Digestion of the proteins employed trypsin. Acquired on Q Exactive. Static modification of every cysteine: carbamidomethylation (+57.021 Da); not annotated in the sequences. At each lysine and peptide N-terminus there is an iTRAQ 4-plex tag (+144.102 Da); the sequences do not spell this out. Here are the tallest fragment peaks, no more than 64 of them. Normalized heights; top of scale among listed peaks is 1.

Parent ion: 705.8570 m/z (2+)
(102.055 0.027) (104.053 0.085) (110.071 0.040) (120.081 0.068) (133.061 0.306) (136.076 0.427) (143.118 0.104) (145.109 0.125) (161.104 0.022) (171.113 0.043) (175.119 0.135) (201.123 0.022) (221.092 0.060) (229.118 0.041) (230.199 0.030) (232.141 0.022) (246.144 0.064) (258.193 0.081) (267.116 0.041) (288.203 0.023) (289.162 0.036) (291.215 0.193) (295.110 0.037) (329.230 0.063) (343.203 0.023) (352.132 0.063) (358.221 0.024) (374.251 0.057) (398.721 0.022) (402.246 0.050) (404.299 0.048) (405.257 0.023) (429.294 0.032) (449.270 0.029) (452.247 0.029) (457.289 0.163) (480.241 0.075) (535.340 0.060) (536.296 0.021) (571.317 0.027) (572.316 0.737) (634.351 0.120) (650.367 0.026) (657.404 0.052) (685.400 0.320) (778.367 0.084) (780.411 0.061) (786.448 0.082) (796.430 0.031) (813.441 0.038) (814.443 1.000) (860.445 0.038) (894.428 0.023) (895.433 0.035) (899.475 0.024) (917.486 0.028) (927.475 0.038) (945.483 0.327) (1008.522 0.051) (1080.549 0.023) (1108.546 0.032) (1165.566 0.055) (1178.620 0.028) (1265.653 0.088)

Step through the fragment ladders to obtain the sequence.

The precursor is at m/z 705.8570, its charge is 2+, and its neutral mass is 1409.699 Da.

b ions: N-terminus first, starting mass one proton (1.007):
b1 258.193: +257.186 = L/I with the terminal +144.10
b2 329.230: +71.037 = A
b3 457.289: +128.059 = Q
b4 572.316: +115.027 = D
b5 685.400: +113.084 = L/I
b6 814.443: +129.043 = E
b7 945.483: +131.040 = M
b8 1108.546: +163.063 = Y
b9 1165.566: +57.020 = G
From the last b ion to the whole peptide (MH+ - H2O): 227.13 = tentatively A + R, or L/I + N, or Q + V, order unknown

From these steps alone: LAQDLEMYG[gap 227.13]. I and L are not distinguished.

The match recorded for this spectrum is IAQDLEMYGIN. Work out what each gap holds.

- IN: calculated 227.127, observed 227.13
Total: 1409.698 Da calculated, 1409.699 Da from the precursor.

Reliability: firm
Interpreted peaks: E immonium = 102.055, M immonium = 104.053, y1 = 133.061, Y immonium = 136.076, internal GI-CO = 143.118, tag ion = 145.109, internal GI = 171.113, internal YG = 221.092, y2-NH3 = 229.118, a1 = 230.199, y2 = 246.144, b1 = 258.193, internal MY-CO = 267.116, internal MY = 295.110, b2 = 329.230, internal MYG = 352.132, a3 = 429.294, b3 = 457.289, b4 = 572.316, a5 = 657.404, b5 = 685.400, a6 = 786.448, b6-H2O = 796.430, b6 = 814.443, a7 = 917.486, b7-H2O = 927.475, b7 = 945.483, a8 = 1080.549, b8 = 1108.546, b9 = 1165.566